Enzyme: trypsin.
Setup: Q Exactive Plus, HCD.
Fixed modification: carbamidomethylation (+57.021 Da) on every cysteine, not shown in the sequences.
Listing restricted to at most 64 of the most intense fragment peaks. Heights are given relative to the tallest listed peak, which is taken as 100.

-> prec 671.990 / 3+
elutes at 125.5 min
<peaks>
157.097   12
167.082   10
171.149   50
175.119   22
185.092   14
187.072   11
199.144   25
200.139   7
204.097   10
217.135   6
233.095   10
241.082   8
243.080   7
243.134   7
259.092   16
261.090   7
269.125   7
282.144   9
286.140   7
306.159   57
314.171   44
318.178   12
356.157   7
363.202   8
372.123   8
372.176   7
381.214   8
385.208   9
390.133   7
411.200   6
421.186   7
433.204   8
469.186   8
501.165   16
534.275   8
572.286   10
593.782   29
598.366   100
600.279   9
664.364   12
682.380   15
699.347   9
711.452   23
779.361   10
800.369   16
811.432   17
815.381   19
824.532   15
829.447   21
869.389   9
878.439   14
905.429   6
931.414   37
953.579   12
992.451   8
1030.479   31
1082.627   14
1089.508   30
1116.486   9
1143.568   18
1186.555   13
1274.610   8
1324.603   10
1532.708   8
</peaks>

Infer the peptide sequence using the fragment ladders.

A precursor at m/z 671.990 with charge 3+ means a neutral mass of 2012.948 Da.

y-ion series, C-terminus onward, starting at 19.018 (water plus a proton):
y1 175.119: +156.101 = R
y2 306.159: +131.040 = M
y3 421.186: +115.027 = D
y4 534.275: +113.089 = L/I
y6 800.369: +266.094 = a gap that could be E + H
y7 931.414: +131.045 = M
y8 1030.479: +99.065 = V
y9 1143.568: +113.089 = L/I
y10 1274.610: +131.042 = M
y(n) 1532.708: +258.098 = maybe E + E
Delta (MH+ - last y): 481.25 = unidentified residues

Start at 1.007 (a proton) and follow the b series from the N-terminus:
b2 199.144: +198.137 = maybe V + V
b3 314.171: +115.027 = D
b4 385.208: +71.037 = A

The complement of y 1532.708 lies 97.05 from b 385.208: P

From these steps alone: {198.137}DAP{258.098}MLVM{266.094}LDMR. L is written for L/I.

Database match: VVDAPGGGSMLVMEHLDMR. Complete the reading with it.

VV accounts for the 198.137 gap (calc. 198.137).
GGGS accounts for the 258.098 gap (calc. 258.096).
EH accounts for the 266.094 gap (calc. 266.102).
Whole peptide: calculated 2012.948 Da, measured 2012.948.

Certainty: 99%
Matched peaks: a2 171.149 | y1 175.119 | b2 199.144 | PGGG internal 269.125 | VDA internal 286.140 | y2 306.159 | b3 314.171 | PGGGS internal 356.157 | b4 385.208 | y3 421.186 | y4 534.275 | y9++ 572.286 | y6 800.369 | y15++ 815.381 | y7 931.414 | y8 1030.479 | y9 1143.568 | y10 1274.610 | y14 1532.708